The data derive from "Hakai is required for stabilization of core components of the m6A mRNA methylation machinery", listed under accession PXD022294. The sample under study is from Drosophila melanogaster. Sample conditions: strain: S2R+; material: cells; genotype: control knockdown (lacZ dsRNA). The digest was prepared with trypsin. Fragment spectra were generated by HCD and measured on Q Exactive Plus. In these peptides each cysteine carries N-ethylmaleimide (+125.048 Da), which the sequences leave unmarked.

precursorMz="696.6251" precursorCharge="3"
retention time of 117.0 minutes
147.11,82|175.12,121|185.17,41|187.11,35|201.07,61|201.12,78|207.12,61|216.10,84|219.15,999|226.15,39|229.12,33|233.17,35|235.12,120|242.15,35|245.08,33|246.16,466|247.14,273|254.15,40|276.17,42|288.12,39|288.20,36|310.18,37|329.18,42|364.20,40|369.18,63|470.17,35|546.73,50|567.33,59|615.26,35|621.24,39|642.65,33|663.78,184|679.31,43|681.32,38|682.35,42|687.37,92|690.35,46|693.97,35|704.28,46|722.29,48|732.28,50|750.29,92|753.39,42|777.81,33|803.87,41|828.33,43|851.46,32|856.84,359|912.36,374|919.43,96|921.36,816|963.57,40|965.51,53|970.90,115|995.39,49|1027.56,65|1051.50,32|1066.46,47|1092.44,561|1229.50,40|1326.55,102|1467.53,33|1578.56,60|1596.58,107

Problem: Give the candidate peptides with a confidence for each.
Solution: FVEGTCPHPGCGYEDAR, almost certain

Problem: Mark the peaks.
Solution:
y1+	175.12
y2+	246.16
y8+	995.39
y9+	1092.44
y9++	546.73
y10+	1229.50
y10++	615.26
y11+	1326.55
y11++	663.78
y12++	777.81
y13++	828.33
y14++	856.84
y15++	921.36
y16++	970.90
b2+	247.14
y15-H2O++	912.36
a2+	219.15
int VE-CO	201.12
int PH-CO	207.12
int VE	229.12
int PH	235.12
int ED	245.08
int EGT	288.12

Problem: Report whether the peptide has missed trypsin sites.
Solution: No site was missed.